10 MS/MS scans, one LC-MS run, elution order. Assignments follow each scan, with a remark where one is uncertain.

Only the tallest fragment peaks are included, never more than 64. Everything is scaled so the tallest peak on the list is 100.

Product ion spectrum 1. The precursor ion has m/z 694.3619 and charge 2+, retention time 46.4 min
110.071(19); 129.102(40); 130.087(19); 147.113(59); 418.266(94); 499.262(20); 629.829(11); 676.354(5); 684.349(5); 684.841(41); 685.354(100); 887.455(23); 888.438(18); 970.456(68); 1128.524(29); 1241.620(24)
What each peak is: y1 +K 147.113, y4 +TGL 418.266, b9 970.456, b11 +TG 1128.524, b12 +L 1241.620, y1-18 129.102, y1-17 130.087, prec-18(2+) 685.354
Proposed peptide: EQSRPISGDTGLK
Posterior probability: 90%
Intensity explained: 75%; Protein's organism: Pseudomonas putida; Measured neutral mass: 1386.709 Da; Order not shown by the fragments: E1-D9, T10-G11

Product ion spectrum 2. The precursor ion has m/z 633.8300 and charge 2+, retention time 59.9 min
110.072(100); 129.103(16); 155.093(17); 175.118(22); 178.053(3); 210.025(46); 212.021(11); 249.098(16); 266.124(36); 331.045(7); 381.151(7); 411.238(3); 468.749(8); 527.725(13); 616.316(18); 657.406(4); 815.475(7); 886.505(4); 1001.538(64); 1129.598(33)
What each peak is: y1 +R 175.118, y6 657.406, y8 +SA 815.475, y9 +A 886.505, y10 +D 1001.538, y11 +Q 1129.598, b2 +HQ 266.124, b3 +D 381.151, b2-17 249.098, imm. H 110.072
Proposed peptide: HQDASAGLALQR
Posterior probability: 99%
Intensity explained: 67%; Protein's organism: Pseudomonas putida; Measured neutral mass: 1265.645 Da; Order not shown by the fragments: S5-A6, G7-Q11

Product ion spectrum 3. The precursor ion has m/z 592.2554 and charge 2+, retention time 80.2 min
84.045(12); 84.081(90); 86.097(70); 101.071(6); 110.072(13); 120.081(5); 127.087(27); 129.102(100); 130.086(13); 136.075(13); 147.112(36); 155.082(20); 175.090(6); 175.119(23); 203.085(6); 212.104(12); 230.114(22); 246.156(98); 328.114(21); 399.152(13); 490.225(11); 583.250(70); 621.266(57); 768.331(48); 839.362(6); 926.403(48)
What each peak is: y1 +R 175.119, y2 +A 246.156, y4 +ED 490.225, y5 +M 621.266, y6 +F 768.331, y8 +SA 926.403, b3-17 328.114, b4-17 399.152, a1 101.071, a2 230.114, prec-18(2+) 583.250, imm. E-18 84.045, imm. F 120.081
Proposed peptide: QESAFMEDAR
Posterior probability: 99%
Intensity explained: 51%; Protein's organism: Pseudomonas putida; Measured neutral mass: 1182.496 Da; Order not shown by the fragments: Q1-E2, S3-A4, E7-D8

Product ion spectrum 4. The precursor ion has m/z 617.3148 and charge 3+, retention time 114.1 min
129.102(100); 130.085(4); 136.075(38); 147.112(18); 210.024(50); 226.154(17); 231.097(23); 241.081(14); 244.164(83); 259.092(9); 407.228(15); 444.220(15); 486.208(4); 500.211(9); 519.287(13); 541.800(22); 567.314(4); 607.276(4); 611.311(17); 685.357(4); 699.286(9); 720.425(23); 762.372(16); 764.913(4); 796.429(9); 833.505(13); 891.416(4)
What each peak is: y1 +K 147.112, y2 +P 244.164, y3 +Y 407.228, y6 +TLV 720.425, y7 +L 833.505, y9(2+) +YH 567.314, y14(2+) 796.429, b2 +EE 259.092, y1-18 129.102, y1-17 130.085, y2-18 226.154, b2-18 241.081, b7-18 699.286, b9-18(2+) 500.211, b11-18(2+) 607.276, a2 231.097, prec-18(3+) 611.311, imm. Y 136.075
Proposed peptide: EEASGKDYHLTLVYPK
Posterior probability: 90%
Intensity explained: 75%; Protein's organism: Pseudomonas putida; Measured neutral mass: 1848.923 Da; Order not shown by the fragments: A3-D7, Y8-H9, T11-V13

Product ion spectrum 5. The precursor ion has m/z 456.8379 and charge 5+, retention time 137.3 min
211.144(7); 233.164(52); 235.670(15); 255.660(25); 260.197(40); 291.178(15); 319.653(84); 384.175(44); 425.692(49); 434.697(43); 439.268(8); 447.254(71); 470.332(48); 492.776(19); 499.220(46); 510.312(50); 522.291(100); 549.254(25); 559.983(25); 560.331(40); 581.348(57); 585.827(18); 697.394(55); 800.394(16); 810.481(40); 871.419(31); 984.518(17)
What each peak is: y2 +LK 260.197, y4 +PL 470.332, y4(2+) 235.670, y8(2+) 492.776, y10(2+) +SV 585.827, b5(2+) 319.653, b6(2+) +E 384.175, b7(2+) +T 434.697, b8(2+) +E 499.220, b7-18(2+) 425.692
Proposed peptide: HRQTDETELSVHETFPLLK
Posterior probability: 45%
Competing matches: HRQTDETELSVHETFPLIK [45%]
Mass alone cannot separate the I and L versions.
Measured neutral mass: 2279.153 Da

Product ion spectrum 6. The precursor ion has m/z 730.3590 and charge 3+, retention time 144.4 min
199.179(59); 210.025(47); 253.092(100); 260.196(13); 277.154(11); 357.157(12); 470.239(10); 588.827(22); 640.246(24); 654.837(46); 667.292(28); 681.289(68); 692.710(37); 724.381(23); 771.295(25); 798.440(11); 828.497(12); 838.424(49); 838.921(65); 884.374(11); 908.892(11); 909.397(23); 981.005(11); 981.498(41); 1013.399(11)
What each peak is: y2 +IK 260.196, y7 828.497, y11(2+) 588.827, b2 +HD 253.092, b5 +VQC(cam) 640.246, b6 +M 771.295, b7 +I 884.374, b8 +E 1013.399, b12(2+) 681.289, b16(2+) 908.892, internal PMQ 357.157, internal PMQL 470.239, b16(2+) isotope 909.397
Proposed peptide: HDVQC(cam)MIEGPGHVPMQLIK
Posterior probability: 90%
Intensity explained: 44%; Protein's organism: Pseudomonas putida; Measured neutral mass: 2188.055 Da; Order not shown by the fragments: H1-D2, V3-C5, G9-H12, V13-Q16, I18-K19

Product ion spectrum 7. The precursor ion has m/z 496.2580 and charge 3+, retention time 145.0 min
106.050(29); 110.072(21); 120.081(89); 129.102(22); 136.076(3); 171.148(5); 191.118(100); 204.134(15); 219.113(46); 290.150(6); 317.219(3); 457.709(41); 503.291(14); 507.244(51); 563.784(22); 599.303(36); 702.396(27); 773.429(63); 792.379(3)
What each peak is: y1 +S 106.050, b8(2+) 457.709, b9(2+) +V 507.244, b10(2+) +L 563.784, b11(2+) +A 599.303, imm. H 110.072
Proposed peptide: AIHNDPEHVLAALS
Posterior probability: 90%
Intensity explained: 34%; Protein's organism: Pseudomonas putida; Measured neutral mass: 1485.752 Da; Order not shown by the fragments: A1-H8, A12-L13

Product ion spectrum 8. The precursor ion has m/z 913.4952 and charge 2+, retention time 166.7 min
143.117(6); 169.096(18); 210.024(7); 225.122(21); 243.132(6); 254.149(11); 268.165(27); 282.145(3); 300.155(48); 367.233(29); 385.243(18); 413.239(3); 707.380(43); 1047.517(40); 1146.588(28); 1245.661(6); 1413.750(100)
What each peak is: y10 1047.517, y11 +V 1146.588, y12 +V 1245.661, y14 +PA 1413.750, y14(2+) 707.380, b2 +EL 243.132, b3 +G 300.155, b4 +I 413.239, b2-18 225.122, b3-18 282.145, a4 385.243, internal PA 169.096, internal GIP 268.165, internal PAVV 367.233
Proposed peptide: ELGIPAVVGC(cam)GNATQVLK
Posterior probability: 90%
Intensity explained: 94%; Protein's organism: Pseudomonas putida; Measured neutral mass: 1824.976 Da; Order not shown by the fragments: E1-L2, P5-A6, G9-K18

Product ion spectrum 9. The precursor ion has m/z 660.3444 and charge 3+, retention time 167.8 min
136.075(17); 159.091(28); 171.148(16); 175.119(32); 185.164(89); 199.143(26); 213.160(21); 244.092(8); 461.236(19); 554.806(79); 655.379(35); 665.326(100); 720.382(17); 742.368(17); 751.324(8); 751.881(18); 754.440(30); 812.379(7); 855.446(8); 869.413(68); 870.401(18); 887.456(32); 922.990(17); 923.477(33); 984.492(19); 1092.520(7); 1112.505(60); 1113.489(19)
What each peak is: y4 461.236, y6 +GF 665.326, y7 +F 812.379, y8 +G 869.413, y11 +GGE 1112.505, b2 +VV 199.143, b7 655.379, b8 +V 754.440, a2 171.148, internal VI-28 185.164, internal VI 213.160, internal NE 244.092
Proposed peptide: VVIQSGAVIGGEGFGFANEK
Posterior probability: 80%
Competing matches: VVIQSGAVLGGEGFGFANEK [10%]
Mass alone cannot separate the I and L versions.
Measured neutral mass: 1978.011 Da

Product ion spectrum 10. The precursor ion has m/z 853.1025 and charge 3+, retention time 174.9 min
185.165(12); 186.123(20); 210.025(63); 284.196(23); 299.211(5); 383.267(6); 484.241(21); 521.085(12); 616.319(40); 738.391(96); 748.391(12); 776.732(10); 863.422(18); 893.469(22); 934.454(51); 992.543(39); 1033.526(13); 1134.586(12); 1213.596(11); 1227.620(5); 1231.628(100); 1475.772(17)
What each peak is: y7 748.391, y8 +D 863.422, y9 +A 934.454, y10 +V 1033.526, y11 +T 1134.586, y12 +P 1231.628, y12(2+) 616.319, b3 +AVL 284.196, b4 +V 383.267, b12 1227.620, y12-18 1213.596, internal PTVAD 484.241
Proposed peptide: AVLVAC(cam)AEQGLDVPTVADSQSLTGR
Posterior probability: 90%
Intensity explained: 51%; Protein's organism: Pseudomonas putida; Measured neutral mass: 2556.286 Da; Order not shown by the fragments: A1-L3, A5-D12, S19-R25

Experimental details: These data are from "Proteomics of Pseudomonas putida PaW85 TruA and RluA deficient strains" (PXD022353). Sample species: Pseudomonas putida KT2440. Sample details: strain: PaW85 (KT2440 isogenic); material: whole cells; genotype: rluA deletion; medium: M9 glucose + casamino acids; time: mid-log phase. Protease used: trypsin. The data come from LTQ Orbitrap XL.